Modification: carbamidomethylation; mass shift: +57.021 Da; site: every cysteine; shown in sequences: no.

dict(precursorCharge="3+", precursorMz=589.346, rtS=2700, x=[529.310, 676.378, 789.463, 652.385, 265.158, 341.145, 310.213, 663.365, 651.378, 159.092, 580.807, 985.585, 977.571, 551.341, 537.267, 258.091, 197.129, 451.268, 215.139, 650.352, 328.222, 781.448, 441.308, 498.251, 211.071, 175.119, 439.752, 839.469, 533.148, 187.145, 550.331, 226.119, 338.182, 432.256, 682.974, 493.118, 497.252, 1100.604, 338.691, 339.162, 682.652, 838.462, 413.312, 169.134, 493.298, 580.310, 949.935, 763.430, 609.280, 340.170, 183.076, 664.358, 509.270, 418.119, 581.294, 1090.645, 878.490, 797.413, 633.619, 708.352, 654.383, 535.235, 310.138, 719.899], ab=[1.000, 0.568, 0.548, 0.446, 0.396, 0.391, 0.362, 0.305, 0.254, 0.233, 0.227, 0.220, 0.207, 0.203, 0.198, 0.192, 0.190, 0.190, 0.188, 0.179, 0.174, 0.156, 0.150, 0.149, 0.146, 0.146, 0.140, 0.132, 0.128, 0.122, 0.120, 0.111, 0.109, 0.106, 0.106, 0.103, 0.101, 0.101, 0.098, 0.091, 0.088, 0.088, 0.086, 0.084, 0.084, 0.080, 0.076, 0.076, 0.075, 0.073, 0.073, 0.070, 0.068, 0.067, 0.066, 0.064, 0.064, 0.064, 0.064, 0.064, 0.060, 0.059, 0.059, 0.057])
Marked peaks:
529.310	y5
676.378	y6
789.463	y7
265.158	y5^2
341.145	int PQD
310.213	b3-18
663.365	y12^2
985.585	y9
977.571	b9
537.267	int PQDPV
197.129	b2-18
215.139	b2
650.352	int PQDPVL
328.222	b3
781.448	b7
441.308	b4
175.119	y1
187.145	a2
226.119	int PQ
432.256	y4
1100.604	y10
338.691	y6^2
413.312	a4
493.298	y9^2
763.430	b7-18
1090.645	b10
878.490	b8
719.899	y13^2
Plausible peptides:
1. ITIIPQDPVLFPGSLR 99%
Chemical formula: C83H136N20O22
Calculated monoisotopic mass: 1765.0138 Da
Cleavages seen: 11 of 15
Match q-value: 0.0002
Precursor neutral mass: 1765.016 Da
Order not fixed by the main ion series: I1-T2, P5-Q6, G13-L15

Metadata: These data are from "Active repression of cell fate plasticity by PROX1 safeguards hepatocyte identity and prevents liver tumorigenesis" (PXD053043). The sample is from Mus musculus. Sample conditions: strain: C57BL/6N; extract: nuclear lysate immunoprecipitation. enzyme=trypsin. Acquisition: HCD on Orbitrap Exploris 480.